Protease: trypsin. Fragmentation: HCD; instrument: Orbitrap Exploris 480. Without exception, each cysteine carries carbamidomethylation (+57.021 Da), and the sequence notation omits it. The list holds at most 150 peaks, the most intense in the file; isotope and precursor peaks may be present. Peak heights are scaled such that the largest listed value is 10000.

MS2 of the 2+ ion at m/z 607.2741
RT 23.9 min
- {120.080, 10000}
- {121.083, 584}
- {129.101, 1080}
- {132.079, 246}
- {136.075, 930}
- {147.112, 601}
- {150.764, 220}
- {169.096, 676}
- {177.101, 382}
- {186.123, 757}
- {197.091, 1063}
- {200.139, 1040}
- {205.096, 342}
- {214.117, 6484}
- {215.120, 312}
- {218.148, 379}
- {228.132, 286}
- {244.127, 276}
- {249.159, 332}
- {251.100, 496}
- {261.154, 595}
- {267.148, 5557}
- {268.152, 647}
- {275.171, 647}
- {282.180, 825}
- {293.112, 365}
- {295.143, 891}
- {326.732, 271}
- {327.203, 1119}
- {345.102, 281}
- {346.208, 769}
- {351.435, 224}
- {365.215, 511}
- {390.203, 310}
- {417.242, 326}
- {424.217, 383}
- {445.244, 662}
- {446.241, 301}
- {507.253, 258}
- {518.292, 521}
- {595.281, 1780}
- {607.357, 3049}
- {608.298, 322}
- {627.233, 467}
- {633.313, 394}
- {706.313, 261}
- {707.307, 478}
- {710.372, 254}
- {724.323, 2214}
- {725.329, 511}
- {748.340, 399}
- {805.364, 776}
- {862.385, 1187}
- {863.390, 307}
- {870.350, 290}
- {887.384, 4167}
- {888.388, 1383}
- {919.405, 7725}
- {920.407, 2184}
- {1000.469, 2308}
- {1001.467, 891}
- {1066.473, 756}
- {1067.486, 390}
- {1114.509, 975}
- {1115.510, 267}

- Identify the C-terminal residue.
  That is lysine (K).

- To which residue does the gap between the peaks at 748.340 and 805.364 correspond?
  Observed difference: 57.024. Matching residue: glycine (G). Residue mass: 57.021.

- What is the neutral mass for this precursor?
  The expression (m/z − 1.00728) × 2 evaluates to 1212.534 Da.

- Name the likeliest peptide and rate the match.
  FFGGGDDTAAGAK (confidence 90%)

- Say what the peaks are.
  - 120.08: imm(F)
- 121.08: imm(F) iso1
- 129.10: y1-H2O
- 147.11: y1
- 177.10: internal FG-CO
- 200.14: y2-H2O
- 205.10: internal FG
- 218.15: y2
- 244.13: internal TAA
- 267.15: a2
- 268.15: a2 iso1
- 275.17: y3
- 295.14: b2
- 345.10: internal GGDD
- 346.21: y4
- 417.24: y5
- 518.29: y6
- 633.31: y7
- 748.34: y8
- 805.36: y9
- 862.39: y10
- 863.39: y10 iso1
- 919.41: y11
- 920.41: y11 iso1
- 1066.47: y12

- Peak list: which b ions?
  b2.

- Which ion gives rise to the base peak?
  Ion imm(F) is the peak at m/z 120.080: the immonium ion of phenylalanine.

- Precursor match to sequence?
  Calculated m/z 607.2778 implies an error of -6.1 ppm.

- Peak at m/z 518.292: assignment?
  Peak m/z 518.292 -> y6: the last 6 residues (TAAGAK), charge 1+.